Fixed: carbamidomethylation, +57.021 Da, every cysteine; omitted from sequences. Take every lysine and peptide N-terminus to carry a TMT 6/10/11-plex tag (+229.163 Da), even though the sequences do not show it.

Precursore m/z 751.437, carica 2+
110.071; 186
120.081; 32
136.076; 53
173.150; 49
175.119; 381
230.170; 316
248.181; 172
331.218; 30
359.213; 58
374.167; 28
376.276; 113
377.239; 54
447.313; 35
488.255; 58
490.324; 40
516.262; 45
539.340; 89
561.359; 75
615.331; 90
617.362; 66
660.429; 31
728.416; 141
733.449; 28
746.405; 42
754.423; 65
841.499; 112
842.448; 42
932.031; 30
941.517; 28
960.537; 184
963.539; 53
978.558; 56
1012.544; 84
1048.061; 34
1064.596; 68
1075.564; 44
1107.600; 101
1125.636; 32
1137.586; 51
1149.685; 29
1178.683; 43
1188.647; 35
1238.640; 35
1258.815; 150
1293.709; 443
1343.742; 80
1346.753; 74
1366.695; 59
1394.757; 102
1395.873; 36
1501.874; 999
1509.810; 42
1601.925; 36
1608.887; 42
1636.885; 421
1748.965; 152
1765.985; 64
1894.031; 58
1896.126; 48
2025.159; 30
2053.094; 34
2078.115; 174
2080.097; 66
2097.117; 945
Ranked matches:
1. FLAVSTDYK, 90%
Molecular formula: C65[13C]8H114N12[15N]2O19
Calculated monoisotopic mass: 1500.8594 Da
Bonds covered: 6 of 8
Taxon: Homo sapiens
Precursor neutral mass: 1500.859 Da
Order taken from the database: S5-D7
Ions assigned:
- 120.081: imm(F)
- 136.076: imm(Y)
- 230.170: intact tag
- 376.276: y1
- 377.239: b1
- 490.324: b2
- 539.340: y2
- 561.359: b3
- 660.429: b4
- 842.448: y5
- 941.517: y6
- 963.539: b7
- 1012.544: y7
- 1125.636: y8
- 1501.874: precursor

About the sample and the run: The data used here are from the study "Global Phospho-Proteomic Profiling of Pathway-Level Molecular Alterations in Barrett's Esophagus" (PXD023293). The sample analysed here came from Homo sapiens. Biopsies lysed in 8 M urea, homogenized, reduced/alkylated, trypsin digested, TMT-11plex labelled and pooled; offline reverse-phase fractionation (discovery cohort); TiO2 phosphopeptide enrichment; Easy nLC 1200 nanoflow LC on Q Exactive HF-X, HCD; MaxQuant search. The sample: material: esophageal biopsy; multiplexed: Barrett's esophagus, paired adjacent normal and non-Barrett's control biopsies. Proteins were digested with trypsin. Measured on Q Exactive HF-X. The software merged each recognised isotope cluster into one peak at charge 1.